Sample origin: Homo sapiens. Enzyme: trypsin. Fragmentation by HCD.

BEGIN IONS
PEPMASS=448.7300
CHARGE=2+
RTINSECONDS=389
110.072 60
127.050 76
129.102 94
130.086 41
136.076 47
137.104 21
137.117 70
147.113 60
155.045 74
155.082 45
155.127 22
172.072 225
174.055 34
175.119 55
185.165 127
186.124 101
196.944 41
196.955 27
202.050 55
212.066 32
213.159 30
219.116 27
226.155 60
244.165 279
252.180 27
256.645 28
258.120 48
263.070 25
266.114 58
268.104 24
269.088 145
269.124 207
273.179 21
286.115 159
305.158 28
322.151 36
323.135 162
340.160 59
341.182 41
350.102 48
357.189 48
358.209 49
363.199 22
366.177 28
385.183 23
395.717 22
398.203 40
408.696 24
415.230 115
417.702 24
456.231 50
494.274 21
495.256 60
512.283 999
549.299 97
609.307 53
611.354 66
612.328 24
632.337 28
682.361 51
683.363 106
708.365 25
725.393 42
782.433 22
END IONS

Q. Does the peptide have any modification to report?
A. Modifications to report: none.

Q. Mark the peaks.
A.
- 147.113: y1 +K
- 244.165: y2 +P
- 358.209: y3 +N
- 415.230: y4 +G
- 512.283: y5 +P
- 256.645: y5²⁺
- 611.354: y6 +V
- 725.393: y7 +N
- 363.199: y7²⁺
- 172.072: b2 +GN
- 286.115: b3 +N
- 385.183: b4 +V
- 129.102: y1-H2O
- 130.086: y1-NH3
- 226.155: y2-H2O
- 341.182: y3-NH3
- 398.203: y4-NH3
- 495.256: y5-NH3
- 708.365: y7-NH3
- 155.045: b2-NH3
- 268.104: b3-H2O
- 269.088: b3-NH3
- 258.120: a3
- 357.189: a4
- 155.082: PG internal
- 269.124: PGN internal
- 366.177: PGNP internal

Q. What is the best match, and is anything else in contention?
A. GNNVPGNPK - very likely, 90%

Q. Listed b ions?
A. b2, b3 and b4.

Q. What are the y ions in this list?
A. y1, y2, y3, y4, y5, y6 and y7.

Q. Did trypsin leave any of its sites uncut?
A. It has none.